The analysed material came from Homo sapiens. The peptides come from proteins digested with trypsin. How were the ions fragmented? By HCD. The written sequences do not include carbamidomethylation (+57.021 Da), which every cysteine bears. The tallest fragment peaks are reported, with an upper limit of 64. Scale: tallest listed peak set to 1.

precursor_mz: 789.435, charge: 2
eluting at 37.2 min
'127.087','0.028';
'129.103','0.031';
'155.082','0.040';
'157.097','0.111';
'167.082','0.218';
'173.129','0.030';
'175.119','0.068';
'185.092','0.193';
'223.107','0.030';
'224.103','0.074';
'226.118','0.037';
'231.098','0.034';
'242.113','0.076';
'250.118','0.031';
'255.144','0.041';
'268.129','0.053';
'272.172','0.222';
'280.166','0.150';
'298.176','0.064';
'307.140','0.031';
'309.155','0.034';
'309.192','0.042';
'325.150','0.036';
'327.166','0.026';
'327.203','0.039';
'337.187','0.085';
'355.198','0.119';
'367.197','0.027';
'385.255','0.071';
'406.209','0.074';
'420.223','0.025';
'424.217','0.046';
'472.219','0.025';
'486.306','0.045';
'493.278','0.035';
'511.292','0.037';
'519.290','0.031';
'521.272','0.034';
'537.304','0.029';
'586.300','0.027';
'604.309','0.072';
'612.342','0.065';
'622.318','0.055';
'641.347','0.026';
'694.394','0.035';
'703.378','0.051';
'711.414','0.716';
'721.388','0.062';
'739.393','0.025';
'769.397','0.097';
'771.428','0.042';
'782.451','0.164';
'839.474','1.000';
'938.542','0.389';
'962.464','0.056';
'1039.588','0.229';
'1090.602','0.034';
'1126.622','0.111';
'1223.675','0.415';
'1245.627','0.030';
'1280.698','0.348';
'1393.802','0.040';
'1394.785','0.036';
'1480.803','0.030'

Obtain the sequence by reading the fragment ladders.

The precursor's neutral mass is 1576.855 Da, given m/z 789.435 and charge 2+.

y series, C-terminal end first, starting from the mass of water plus a proton (19.018):
y1 175.119: +156.101 = R
y2 272.172: +97.053 = P
y3 385.255: +113.083 = L/I
y4 486.306: +101.051 = T
y6 711.414: +225.108 = possibly P + Q
y7 782.451: +71.037 = A
y8 839.474: +57.023 = G
y9 938.542: +99.068 = V
y10 1039.588: +101.046 = T
y11 1126.622: +87.034 = S
y12 1223.675: +97.053 = P
y13 1280.698: +57.023 = G
y15 1480.803: +200.105 = possibly L/I + S, or T + V
Remainder from the last y ion to MH+: 97.06 = P

For the b series, read from the N-terminus and start from a proton (1.007):
b2 185.092: +184.085 = possibly P + S
b3 298.176: +113.084 = L/I
b4 355.198: +57.022 = G
b 739.393: +384.195 = residues left unassigned

Joining the ladders at b 185.092 and y 1480.803: 87.03 = S

Combined: PSLGPSTVGA(225.108 Da)TLPR. These steps give only the mass of each gap. Leu and Ile weigh the same, so both are written L.

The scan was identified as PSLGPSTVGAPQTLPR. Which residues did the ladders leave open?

The gap of 225.108 is PQ, calculated 225.111.
Peptide mass: 1576.857 Da (calculated).

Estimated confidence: almost certain
Annotation: {"int GP-CO": 127.09, "int GP": 155.08, "a2": 157.10, "b2-H2O": 167.08, "y1": 175.12, "b2": 185.09, "int GPS-H2O": 224.10, "int PQ": 226.12, "int GPS": 242.11, "y2-NH3": 255.14, "y2": 272.17, "b3-H2O": 280.17, "b3": 298.18, "int PQT-H2O": 309.16, "int PQT": 327.17, "a4": 327.20, "b4-H2O": 337.19, "b4": 355.20, "y3": 385.26, "y4": 486.31, "y10-H2O++": 511.29, "b6-H2O": 521.27, "int PQTLP": 537.30, "y12++": 612.34, "b7-H2O": 622.32, "y6-NH3": 694.39, "y6": 711.41, "b8-H2O": 721.39, "b8": 739.39, "y7": 782.45, "y8": 839.47, "y9": 938.54, "y10": 1039.59, "y11": 1126.62, "y12": 1223.68, "y13": 1280.70, "y15": 1480.80}